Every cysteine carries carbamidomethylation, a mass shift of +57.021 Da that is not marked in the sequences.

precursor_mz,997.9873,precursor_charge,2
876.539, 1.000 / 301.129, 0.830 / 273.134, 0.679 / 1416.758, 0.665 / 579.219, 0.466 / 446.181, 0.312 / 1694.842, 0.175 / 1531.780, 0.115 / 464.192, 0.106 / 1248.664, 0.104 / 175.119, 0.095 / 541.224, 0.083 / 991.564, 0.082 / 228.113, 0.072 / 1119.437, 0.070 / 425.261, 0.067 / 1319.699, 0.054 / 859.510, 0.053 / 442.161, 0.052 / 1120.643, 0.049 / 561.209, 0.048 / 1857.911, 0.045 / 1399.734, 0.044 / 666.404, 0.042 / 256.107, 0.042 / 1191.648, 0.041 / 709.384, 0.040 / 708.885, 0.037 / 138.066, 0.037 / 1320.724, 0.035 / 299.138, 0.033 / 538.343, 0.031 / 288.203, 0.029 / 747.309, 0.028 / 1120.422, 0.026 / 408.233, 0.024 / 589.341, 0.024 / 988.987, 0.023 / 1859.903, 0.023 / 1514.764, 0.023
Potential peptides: {"HYYDPAGAEDPLGAIHLR": 0.99}
PTMs: none
Calculated monoisotopic mass: 1993.9646 Da
Precursor mass error: -2.3 ppm
Cleavages seen: 14 of 17
Protein: Pleckstrin (PLEK, P08567)
Residues: 276-293
Organism: Homo sapiens
Explained peaks: y1 = 175.119, a2 = 273.134, y2 = 288.203, b2 = 301.129, y3-17 = 408.233, y3 = 425.261, int YYD = 442.161, b3-18 = 446.181, b3 = 464.192, y4 = 538.343, int PAGAED = 541.224, b4-18 = 561.209, b4 = 579.219, int PLGAIH = 589.341, y6 = 666.404, y14^2+ = 708.885, y14^2+ M+1 = 709.384, b6 = 747.309, y8-17 = 859.510, y8 = 876.539, precursor-18^2+ = 988.987, y9 = 991.564, b10 = 1119.437, y11 = 1191.648, y12 = 1248.664, y13 = 1319.699, y14-17 = 1399.734, y14 = 1416.758, y15-17 = 1514.764, y15 = 1531.780, y16 = 1694.842, y17 = 1857.911

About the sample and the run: This sample is of Homo sapiens origin. Conditions of this sample: clinical group: rheumatoid arthritis; material: CD14+ monocytes; treatment: tocilizumab; time: 4 months; method: LC-MS/MS Q Exactive. Fragmentation type: HCD.